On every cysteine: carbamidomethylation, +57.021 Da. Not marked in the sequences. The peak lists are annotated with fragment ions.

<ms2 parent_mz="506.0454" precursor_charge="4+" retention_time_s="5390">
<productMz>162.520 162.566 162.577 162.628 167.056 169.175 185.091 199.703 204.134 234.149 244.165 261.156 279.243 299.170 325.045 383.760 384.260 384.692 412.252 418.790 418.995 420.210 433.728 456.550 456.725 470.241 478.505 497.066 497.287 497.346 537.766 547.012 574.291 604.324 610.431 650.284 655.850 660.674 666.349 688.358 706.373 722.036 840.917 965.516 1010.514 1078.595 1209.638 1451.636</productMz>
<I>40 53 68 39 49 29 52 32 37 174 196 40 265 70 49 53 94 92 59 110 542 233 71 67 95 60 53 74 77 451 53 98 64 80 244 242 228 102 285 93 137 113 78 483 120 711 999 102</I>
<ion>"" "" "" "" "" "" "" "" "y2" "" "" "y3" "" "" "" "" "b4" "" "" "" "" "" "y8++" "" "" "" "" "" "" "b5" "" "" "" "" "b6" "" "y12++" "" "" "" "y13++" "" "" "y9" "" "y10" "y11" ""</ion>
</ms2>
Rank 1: LK(me)GAILTTMLVTRNFSGGK [85%]; alternatively other [15%]
PTMs: methylation on K2
Elemental formula: C90H157N25O25S
Mass error: +1.1 ppm
Share of listed intensity explained: 46%
Observed mass: 2020.152 Da

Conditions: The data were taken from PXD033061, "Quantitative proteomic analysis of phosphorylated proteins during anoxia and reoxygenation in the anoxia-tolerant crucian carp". The origin of the sample is Carassius carassius. Experimental condition: material: brain; extract: phosphopeptides (TiO2 enrichment). Protease used: trypsin. For these measurements the instrument was Q Exactive.